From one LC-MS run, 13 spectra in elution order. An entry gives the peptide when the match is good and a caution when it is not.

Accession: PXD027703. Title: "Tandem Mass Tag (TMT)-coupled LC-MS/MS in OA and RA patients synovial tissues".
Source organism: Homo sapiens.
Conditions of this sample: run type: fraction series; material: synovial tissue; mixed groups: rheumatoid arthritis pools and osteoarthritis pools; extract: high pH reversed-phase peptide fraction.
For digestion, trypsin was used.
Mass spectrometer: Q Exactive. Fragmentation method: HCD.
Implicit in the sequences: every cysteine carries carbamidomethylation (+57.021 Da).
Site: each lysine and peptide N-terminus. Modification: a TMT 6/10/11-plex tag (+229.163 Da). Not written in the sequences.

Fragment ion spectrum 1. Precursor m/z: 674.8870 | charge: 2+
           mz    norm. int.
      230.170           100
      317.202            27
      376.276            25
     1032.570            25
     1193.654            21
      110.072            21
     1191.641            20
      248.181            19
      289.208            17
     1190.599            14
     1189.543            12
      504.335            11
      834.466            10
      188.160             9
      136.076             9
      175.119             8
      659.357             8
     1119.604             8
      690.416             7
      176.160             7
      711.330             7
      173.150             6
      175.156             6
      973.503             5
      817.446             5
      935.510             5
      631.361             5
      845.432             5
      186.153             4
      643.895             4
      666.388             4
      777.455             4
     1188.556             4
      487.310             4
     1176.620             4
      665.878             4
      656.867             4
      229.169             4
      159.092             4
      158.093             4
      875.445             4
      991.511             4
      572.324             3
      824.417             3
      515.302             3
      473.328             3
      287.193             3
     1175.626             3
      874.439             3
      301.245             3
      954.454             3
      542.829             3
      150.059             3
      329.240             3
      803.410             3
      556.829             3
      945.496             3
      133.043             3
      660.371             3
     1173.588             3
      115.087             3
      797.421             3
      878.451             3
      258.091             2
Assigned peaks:
376.276: y1
504.335: y2
690.416: y3
834.466: y5
935.510: y6
1032.570: y7
317.202: b1
515.302: b3
572.324: b4
659.357: b5
845.432: b6
973.503: b7
817.446: y5-NH3
289.208: a1
487.310: a3
631.361: a5
945.496: a7
665.878: precursor-H2O 2+
159.092: W immonium
230.170: tag ion
Candidate peptides: {"SPTGSWQK": 0.99}

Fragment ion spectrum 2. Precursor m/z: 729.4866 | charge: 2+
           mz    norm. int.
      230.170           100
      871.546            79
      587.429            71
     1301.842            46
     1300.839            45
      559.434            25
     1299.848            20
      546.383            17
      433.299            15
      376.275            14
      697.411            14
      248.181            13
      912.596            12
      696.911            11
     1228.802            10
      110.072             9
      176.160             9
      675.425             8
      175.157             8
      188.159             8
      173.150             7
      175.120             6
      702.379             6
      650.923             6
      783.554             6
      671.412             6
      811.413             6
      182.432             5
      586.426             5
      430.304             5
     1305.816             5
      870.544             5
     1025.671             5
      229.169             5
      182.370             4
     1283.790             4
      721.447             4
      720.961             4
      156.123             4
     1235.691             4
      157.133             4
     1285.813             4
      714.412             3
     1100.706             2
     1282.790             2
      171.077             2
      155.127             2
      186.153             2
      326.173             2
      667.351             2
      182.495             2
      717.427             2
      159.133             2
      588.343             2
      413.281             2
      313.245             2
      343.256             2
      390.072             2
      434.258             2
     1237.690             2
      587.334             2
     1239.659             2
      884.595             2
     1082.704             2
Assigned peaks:
376.275: y1
433.299: y2
546.383: y3
675.425: y4
871.546: y6
587.429: b1
783.554: b3
912.596: b4
1025.671: b5
1082.704: b6
559.434: a1
884.595: a4
326.173: internal-PVE
230.170: tag ion
Candidate peptides: {"KPVELGK": 0.98}

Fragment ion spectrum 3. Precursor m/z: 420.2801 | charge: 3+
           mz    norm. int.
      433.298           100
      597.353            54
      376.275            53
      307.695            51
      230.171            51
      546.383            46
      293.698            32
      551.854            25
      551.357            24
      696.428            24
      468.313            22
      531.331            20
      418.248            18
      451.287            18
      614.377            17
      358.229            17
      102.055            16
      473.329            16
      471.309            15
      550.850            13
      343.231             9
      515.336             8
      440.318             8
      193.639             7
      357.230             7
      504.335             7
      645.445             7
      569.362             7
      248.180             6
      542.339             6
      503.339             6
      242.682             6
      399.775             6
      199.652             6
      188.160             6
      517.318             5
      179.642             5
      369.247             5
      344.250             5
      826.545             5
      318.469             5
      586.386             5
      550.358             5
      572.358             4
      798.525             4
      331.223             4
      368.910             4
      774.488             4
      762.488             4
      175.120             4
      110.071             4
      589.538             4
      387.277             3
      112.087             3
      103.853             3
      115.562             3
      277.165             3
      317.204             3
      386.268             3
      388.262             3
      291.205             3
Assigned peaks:
376.275: y1
433.298: y2
546.383: y3
645.445: y4
774.488: y5
386.268: b1
193.639: b1 2+
614.377: b3
307.695: b3 2+
357.230: b4 2+
826.545: b5
468.313: b2-NH3
597.353: b3-NH3
696.428: b4-NH3
586.386: a3
102.055: E immonium
112.087: R-NH3 immonium
230.171: tag ion
Candidate peptides: {"RVEVIGK": 0.80, "RVEVLGK": 0.15}
These differ only by I and L, which have the same mass.

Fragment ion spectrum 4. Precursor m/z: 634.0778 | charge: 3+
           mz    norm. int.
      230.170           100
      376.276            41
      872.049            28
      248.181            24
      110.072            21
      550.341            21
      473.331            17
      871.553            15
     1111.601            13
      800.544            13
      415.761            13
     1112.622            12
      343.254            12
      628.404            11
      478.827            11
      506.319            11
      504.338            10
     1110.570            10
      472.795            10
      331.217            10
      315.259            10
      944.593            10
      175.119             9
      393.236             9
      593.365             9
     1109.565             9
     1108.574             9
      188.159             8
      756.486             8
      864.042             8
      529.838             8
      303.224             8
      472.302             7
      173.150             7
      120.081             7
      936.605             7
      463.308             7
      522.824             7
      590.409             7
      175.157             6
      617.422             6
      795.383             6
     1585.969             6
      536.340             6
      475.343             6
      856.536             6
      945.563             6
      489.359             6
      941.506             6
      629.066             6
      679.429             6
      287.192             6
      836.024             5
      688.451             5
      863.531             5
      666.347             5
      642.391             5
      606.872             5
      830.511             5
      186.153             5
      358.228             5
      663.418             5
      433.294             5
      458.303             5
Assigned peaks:
376.276: y1
489.359: y2
590.409: y3
800.544: y5
478.827: y6 2+
536.340: y7 2+
343.254: b1
472.795: b4 2+
287.192: y3-NH3 2+
315.259: a1
628.404: precursor-NH3 3+
230.170: tag ion
Candidate peptides: {"IKEDRPITIK": 0.99}

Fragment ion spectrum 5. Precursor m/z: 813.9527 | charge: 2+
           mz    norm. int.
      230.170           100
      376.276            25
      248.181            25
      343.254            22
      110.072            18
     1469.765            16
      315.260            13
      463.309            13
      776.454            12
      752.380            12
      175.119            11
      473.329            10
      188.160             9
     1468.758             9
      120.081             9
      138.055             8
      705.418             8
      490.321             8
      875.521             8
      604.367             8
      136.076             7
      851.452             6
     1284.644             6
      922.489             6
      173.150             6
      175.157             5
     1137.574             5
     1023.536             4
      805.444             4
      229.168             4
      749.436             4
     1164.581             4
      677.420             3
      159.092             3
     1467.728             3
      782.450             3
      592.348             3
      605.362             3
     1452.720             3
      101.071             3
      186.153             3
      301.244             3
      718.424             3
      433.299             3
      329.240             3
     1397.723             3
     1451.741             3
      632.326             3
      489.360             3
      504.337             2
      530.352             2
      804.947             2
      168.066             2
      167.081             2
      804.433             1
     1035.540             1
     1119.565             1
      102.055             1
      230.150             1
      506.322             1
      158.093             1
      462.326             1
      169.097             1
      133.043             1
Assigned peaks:
376.276: y1
463.309: y2
592.348: y3
752.380: y4
851.452: y5
922.489: y6
1023.536: y7
1137.574: y8
1284.644: y9
343.254: b1
490.321: b2
604.367: b3
705.418: b4
776.454: b5
875.521: b6
1035.540: b7
1164.581: b8
1119.565: y8-H2O
315.260: a1
462.326: a2
677.420: a4
804.947: precursor-H2O 2+
805.444: precursor-NH3 2+
102.055: E immonium
120.081: F immonium
133.043: C(cam) immonium
230.170: tag ion
Candidate peptides: {"LFNTAVCESK": 0.99}

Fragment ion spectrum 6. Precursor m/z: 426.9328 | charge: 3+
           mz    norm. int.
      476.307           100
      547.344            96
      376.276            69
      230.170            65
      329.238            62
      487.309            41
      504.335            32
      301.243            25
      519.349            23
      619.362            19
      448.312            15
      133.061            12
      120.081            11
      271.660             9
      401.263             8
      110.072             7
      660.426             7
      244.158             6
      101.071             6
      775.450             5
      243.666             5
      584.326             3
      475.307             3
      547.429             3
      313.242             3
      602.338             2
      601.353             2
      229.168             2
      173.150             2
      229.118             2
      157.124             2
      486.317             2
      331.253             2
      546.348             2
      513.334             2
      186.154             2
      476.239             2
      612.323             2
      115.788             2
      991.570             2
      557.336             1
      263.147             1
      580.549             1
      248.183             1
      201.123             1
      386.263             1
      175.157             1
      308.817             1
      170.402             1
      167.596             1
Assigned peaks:
376.276: y1
504.335: y2
619.362: y3
329.238: b1
476.307: b2
547.344: b3
660.426: b4
775.450: b5
487.309: y2-NH3
244.158: y2-NH3 2+
601.353: y3-H2O
602.338: y3-NH3
301.243: a1
448.312: a2
519.349: a3
201.123: internal-LD-CO
229.118: internal-LD
101.071: Q immonium
120.081: F immonium
230.170: tag ion
Candidate peptides: {"VFALDQK": 0.99}

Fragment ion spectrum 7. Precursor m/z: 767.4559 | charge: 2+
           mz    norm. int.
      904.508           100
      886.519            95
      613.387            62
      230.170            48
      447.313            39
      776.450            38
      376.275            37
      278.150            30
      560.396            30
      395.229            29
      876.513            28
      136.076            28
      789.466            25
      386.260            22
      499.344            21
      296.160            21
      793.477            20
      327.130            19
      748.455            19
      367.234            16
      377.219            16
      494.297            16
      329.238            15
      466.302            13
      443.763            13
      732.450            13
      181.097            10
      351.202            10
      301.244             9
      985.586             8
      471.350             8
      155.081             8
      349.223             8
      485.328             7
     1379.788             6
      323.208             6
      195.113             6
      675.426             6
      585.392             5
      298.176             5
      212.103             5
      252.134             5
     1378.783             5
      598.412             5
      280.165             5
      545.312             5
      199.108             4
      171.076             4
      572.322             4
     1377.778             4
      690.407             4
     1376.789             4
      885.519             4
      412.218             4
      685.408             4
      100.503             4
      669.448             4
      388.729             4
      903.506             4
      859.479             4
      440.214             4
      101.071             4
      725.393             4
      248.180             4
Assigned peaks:
376.275: y1
447.313: y2
329.238: b1
386.260: b2
485.328: b3
598.412: b4
669.448: b5
301.244: a1
230.170: tag ion
Candidate peptides: {"VGVLAASMEAK": 0.90}

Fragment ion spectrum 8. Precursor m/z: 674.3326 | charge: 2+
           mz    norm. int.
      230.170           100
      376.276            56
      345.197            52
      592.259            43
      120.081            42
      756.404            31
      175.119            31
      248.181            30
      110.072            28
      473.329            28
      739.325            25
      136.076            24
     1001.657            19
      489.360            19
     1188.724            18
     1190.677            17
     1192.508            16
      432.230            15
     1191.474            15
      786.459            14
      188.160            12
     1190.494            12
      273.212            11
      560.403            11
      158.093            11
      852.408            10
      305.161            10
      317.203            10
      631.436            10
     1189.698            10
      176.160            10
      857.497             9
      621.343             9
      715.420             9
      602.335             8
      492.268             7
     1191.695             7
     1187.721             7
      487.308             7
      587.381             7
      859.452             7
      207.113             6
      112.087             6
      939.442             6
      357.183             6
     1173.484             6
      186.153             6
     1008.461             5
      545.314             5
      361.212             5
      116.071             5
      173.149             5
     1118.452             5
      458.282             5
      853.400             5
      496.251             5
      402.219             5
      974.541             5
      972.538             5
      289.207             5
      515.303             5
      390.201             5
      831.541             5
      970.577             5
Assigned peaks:
175.119: y1
496.251: y4
756.404: y6
317.203: b1
592.259: b3
739.325: b4
852.408: b5
939.442: b6
158.093: y1-NH3
305.161: y2-NH3
1008.461: b7-H2O
289.207: a1
112.087: R-NH3 immonium
120.081: F immonium
230.170: tag ion
Candidate peptides: {"SCDFLSSFR": 0.99}

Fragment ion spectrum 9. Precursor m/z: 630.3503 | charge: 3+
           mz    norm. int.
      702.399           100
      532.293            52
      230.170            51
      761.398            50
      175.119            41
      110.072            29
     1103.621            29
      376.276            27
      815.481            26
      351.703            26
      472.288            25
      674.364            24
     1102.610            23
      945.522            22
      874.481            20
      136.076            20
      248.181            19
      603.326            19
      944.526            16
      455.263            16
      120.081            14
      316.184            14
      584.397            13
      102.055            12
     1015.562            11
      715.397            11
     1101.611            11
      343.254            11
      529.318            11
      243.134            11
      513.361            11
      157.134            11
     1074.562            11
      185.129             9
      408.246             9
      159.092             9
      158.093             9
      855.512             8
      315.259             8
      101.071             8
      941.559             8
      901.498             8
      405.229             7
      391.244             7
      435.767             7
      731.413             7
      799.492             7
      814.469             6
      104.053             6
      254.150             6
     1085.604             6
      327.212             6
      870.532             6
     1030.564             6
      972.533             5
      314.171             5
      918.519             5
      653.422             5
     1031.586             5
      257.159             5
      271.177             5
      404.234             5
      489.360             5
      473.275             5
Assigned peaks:
175.119: y1
472.288: y4
603.326: y5
674.364: y6
761.398: y7
874.481: y8
945.522: y9
1074.562: y10
404.234: b2
532.293: b3
702.399: b5
815.481: b6
944.526: b7
1015.562: b8
158.093: y1-NH3
257.159: y2-NH3
455.263: y4-NH3
157.134: internal-AI-CO
185.129: internal-AI
243.134: internal-IE
314.171: internal-AIE
101.071: Q immonium
102.055: E immonium
104.053: M immonium
230.170: tag ion
Candidate peptides: {"SSQVAIEALSAMPTVR": 0.99}

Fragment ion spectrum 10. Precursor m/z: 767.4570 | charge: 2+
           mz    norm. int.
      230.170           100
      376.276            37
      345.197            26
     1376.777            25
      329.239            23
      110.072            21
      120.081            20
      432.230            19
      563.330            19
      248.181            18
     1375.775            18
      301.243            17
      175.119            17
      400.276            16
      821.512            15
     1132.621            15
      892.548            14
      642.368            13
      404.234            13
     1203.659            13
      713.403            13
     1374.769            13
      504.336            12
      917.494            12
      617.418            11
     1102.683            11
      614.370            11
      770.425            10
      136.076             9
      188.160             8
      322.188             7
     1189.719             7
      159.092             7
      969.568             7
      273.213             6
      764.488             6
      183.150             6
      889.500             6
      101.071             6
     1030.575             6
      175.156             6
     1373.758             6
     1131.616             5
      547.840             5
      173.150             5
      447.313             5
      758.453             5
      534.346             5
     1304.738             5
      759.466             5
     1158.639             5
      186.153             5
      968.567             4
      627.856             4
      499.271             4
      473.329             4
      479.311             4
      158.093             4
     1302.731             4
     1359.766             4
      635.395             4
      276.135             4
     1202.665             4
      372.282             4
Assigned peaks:
376.276: y1
504.336: y2
617.418: y3
764.488: y4
821.512: y5
892.548: y6
1102.683: y8
1189.719: y9
345.197: b1
432.230: b2
642.368: b4
713.403: b5
770.425: b6
917.494: b7
1030.575: b8
1158.639: b9
404.234: a2
614.370: a4
889.500: a7
758.453: precursor-H2O 2+
276.135: internal-AGF
101.071: Q immonium
120.081: F immonium
230.170: tag ion
Candidate peptides: {"DSPIAGFLQK": 0.99}

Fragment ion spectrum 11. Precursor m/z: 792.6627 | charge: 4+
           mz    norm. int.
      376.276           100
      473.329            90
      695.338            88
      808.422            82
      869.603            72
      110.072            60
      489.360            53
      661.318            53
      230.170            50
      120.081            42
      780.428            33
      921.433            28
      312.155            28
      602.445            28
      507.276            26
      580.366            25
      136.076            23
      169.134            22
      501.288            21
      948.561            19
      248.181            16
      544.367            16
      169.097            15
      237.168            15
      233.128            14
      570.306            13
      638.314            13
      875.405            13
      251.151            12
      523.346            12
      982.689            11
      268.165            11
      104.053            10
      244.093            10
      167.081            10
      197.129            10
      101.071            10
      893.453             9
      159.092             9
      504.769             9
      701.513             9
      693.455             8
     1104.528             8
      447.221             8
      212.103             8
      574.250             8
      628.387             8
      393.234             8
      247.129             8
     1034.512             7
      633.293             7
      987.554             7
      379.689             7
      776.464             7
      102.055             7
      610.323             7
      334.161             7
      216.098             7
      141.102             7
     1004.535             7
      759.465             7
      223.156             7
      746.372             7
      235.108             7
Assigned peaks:
376.276: y1
473.329: y2
237.168: y2 2+
544.367: y3
501.288: b3
661.318: b4
921.433: b6
1034.512: b7
101.071: Q immonium
102.055: E immonium
110.072: H immonium
120.081: F immonium
136.076: Y immonium
159.092: W immonium
230.170: tag ion
Candidate peptides: {"GVDCPYLATYVDWHFLLESQAPK": 0.90}

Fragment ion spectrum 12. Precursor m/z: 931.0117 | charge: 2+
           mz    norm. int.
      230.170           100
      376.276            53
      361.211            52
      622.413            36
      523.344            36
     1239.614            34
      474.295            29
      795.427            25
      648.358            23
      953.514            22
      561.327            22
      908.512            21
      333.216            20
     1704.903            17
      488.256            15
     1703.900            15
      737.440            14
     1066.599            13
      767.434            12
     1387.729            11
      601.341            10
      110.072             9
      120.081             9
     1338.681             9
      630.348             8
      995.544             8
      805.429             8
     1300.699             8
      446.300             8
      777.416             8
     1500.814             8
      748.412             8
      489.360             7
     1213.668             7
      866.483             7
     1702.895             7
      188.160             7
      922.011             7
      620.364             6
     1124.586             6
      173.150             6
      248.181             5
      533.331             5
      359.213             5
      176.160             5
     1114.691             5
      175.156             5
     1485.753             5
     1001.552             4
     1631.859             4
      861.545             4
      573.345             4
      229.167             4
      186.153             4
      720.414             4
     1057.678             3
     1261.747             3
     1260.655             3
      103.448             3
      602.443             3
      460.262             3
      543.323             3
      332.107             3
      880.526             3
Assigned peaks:
376.276: y1
523.344: y2
622.413: y3
737.440: y4
866.483: y5
953.514: y6
1066.599: y7
1213.668: y8
1300.699: y9
1387.729: y10
1500.814: y11
361.211: b1
474.295: b2
561.327: b3
648.358: b4
795.427: b5
908.512: b6
995.544: b7
1124.586: b8
1239.614: b9
1338.681: b10
1485.753: b11
720.414: y4-NH3
630.348: b4-H2O
777.416: b5-H2O
333.216: a1
446.300: a2
533.331: a3
620.364: a4
767.434: a5
922.011: precursor-H2O 2+
332.107: internal-SED
120.081: F immonium
230.170: tag ion
Candidate peptides: {"MLSSFLSEDVFK": 0.99}

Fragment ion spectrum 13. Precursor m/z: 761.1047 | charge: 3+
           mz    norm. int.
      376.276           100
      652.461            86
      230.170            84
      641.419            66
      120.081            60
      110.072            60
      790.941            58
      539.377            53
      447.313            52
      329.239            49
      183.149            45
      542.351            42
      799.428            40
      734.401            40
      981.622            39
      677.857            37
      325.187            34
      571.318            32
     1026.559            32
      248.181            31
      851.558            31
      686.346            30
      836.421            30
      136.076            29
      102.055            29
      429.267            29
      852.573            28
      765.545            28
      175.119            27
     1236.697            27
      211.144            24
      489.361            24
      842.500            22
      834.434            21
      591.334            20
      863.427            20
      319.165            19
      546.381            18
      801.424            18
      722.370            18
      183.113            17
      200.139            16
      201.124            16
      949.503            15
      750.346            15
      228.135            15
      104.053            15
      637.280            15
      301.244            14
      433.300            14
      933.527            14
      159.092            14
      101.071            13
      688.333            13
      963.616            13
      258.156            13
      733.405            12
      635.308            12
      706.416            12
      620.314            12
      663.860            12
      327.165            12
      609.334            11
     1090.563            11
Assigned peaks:
175.119: y1
750.346: y6
863.427: y7
1090.563: y9
329.239: b1
539.377: b3
652.461: b4
765.545: b5
852.573: b6
981.622: b7
258.156: y2-CH4SO
571.318: y5-CH4SO
686.346: y6-CH4SO
799.428: y7-CH4SO
1026.559: y9-CH4SO
1236.697: y11-CH4SO
963.616: b7-H2O
301.244: a1
325.187: internal-PIN
102.055: E immonium
104.053: M immonium
230.170: tag ion
Candidate peptides: {"VPLLLSEPINIIDALEM[+15.9949]R": 0.99}